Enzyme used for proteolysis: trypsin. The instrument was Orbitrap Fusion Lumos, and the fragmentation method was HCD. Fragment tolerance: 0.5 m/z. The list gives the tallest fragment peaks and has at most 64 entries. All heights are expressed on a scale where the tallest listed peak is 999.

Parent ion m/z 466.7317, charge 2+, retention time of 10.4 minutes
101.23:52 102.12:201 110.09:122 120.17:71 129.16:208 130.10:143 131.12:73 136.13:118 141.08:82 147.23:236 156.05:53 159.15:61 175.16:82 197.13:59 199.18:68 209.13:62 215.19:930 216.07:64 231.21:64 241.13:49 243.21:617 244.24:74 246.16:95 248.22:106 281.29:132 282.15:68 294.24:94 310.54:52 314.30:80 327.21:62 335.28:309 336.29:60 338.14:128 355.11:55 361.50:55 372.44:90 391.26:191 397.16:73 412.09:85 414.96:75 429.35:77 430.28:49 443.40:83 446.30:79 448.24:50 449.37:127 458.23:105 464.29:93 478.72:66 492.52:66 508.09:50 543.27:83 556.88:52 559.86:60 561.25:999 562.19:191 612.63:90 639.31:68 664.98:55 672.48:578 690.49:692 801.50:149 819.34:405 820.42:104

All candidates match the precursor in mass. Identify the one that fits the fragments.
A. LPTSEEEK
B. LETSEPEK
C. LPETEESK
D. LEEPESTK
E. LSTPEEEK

D, sequence LEEPESTK.

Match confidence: confident
Peak identities: 147.23 = y1, 248.22 = y2, 335.28 = y3, 464.29 = y4, 561.25 = y5, 281.29 = y5^2, 690.49 = y6, 819.34 = y7, 243.21 = b2, 129.16 = y1-18, 231.21 = y2-17, 446.30 = y4-18, 801.50 = y7-18, 215.19 = a2, 562.19 = y5 M+1, 820.42 = y7 M+1